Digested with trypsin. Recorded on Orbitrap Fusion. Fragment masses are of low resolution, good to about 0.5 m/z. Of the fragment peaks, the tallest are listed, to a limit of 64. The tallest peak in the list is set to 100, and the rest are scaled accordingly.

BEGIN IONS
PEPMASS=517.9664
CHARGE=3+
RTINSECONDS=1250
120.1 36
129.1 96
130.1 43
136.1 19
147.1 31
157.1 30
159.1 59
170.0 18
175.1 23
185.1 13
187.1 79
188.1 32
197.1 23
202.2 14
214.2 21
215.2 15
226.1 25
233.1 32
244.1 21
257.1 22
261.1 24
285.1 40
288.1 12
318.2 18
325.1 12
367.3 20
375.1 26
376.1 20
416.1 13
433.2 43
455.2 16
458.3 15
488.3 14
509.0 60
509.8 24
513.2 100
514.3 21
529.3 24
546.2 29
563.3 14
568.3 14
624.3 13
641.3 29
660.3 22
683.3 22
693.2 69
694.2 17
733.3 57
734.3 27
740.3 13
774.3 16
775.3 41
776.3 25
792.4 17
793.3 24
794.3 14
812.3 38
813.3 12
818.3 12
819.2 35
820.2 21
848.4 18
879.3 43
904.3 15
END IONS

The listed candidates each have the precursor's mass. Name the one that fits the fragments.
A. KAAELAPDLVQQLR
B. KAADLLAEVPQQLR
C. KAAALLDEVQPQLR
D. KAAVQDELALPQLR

Answer: C

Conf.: almost certain
Fragment ions:
mz,ion
136.1,b3²⁺
157.1,y1-H2O
175.1,y1
257.1,y4²⁺
285.1,b6²⁺
288.1,y2
325.1,b4-NH3
416.1,y3
455.2,b5
513.2,y4
514.3,y4+i
568.3,b6
641.3,y5 or y11²⁺
683.3,b7
740.3,y6
812.3,b8
813.3,b8+i